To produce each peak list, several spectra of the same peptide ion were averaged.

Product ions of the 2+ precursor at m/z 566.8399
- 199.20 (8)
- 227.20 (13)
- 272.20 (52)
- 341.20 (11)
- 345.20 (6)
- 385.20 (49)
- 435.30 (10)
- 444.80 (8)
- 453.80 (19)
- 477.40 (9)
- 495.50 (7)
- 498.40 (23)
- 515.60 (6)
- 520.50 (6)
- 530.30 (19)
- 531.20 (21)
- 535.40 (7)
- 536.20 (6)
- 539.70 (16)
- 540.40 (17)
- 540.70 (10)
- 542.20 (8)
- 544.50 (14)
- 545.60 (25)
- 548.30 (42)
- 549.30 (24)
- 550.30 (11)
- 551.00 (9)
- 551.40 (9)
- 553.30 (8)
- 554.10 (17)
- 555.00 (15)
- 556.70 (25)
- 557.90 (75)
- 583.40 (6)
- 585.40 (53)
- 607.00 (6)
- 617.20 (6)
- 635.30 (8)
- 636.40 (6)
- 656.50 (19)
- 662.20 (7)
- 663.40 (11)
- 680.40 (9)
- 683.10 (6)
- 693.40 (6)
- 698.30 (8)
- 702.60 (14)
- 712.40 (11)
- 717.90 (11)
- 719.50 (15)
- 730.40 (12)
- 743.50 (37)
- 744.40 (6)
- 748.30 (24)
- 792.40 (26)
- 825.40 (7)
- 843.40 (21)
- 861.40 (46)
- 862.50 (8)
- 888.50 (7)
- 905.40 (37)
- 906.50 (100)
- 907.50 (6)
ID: LLYSASLLPR
Assignment confidence: 0.99
Modifications: none | Matched intensity: 55% | Cleavages seen: 7 of 9 | Species: Schizosaccharomyces pombe
Explained peaks: a2 = 199.20 | b2 = 227.20 | y2 = 272.20 | y3 = 385.20 | y8^2+ = 453.80 | b4 = 477.40 | y4 = 498.40 | b5-18 = 530.30 | b5 = 548.30 | prec-18^2+ = 557.90 | y5 = 585.40 | b6 = 635.30 | y6 = 656.50 | b7-18 = 730.40 | y7 = 743.50 | y7 isotope = 744.40 | b7 = 748.30 | b8 = 861.40 | b8 isotope = 862.50 | y8-18 = 888.50 | y8 = 906.50 | y8 isotope = 907.50

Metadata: The biological material was derived from Schizosaccharomyces pombe. For these spectra the fragmentation method was CID. Fragment masses are of low resolution, good to about 0.5 m/z.